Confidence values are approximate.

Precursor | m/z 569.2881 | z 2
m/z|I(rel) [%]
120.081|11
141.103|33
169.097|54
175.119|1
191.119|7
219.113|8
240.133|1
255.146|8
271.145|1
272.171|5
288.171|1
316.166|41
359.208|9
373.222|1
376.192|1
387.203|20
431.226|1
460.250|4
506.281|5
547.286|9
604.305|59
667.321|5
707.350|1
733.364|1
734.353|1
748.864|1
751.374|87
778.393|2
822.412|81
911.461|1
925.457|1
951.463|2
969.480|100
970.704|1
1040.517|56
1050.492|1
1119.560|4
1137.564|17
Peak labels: y1+ 175.119, y2+ 272.171, y3+ 373.222, y4+ 460.250, y5+ 547.286, y6+ 604.305, y7+ 751.374, y7++ 376.192, y8+ 822.412, y9+ 969.480, y10+ 1040.517, b2+ 169.097, b3+ 316.166, b4+ 387.203, y2-NH3+ 255.146, y7-H2O+ 733.364, y7-NH3+ 734.353, y9-H2O+ 951.463, a2+ 141.103, a3+ 288.171, a4+ 359.208, parent+ 1137.564, internal-AF-CO 191.119, internal-AF 219.113, immonium F 120.081
Proposed peptides:
1. PAFAFGSSTPR: near certain
Mods: none | Molecular formula: C52H76N14O15 | Explained intensity: 96% | Precursor neutral mass: 1136.562 Da | Residues the ladder does not order: none

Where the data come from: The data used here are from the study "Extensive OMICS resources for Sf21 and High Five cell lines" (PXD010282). Species in the dataset: Spodoptera frugiperda and Trichoplusia ni. Recorded for this sample: strain: High Five; material: cells; extract: tryptic peptides, high pH reversed-phase prefractionated; method: MaxQuant Andromeda peak list, HCD FTMS. Digestion: trypsin. The peak lists were processed by MaxQuant, which moves fragments of known charge to their 1+ m/z.